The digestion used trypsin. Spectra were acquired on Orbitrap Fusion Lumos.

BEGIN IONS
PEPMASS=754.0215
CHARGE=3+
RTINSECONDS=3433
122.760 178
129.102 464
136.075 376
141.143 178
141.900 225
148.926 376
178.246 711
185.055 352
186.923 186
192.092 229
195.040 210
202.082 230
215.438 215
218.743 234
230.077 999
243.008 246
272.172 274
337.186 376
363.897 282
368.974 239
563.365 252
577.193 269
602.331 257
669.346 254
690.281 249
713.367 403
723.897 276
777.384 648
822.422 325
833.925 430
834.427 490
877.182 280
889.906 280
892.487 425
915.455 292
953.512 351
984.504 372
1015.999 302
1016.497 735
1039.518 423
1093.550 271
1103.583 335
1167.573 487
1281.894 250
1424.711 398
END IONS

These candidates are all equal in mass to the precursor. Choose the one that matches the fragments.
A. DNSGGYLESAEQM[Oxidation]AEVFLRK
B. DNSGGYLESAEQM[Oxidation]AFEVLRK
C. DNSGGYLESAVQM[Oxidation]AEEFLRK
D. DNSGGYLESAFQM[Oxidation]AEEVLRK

It's C: DNSGGYLESAVQM[Oxidation]AEEFLRK.

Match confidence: 99%
Fragment annotation: 129.102 y1-H2O, 136.075 Imm-Y, 202.082 a2, 230.077 b2, 563.365 y4, 577.193 b6-NH3, 669.346 y11(2+), 777.384 y13(2+), 833.925 y14(2+), 834.427 y14(2+)+i, 892.487 y7, 915.455 y15(2+), 1015.999 y18(2+), 1039.518 y8, 1103.583 y9-CH4SO, 1167.573 y9, 1424.711 y12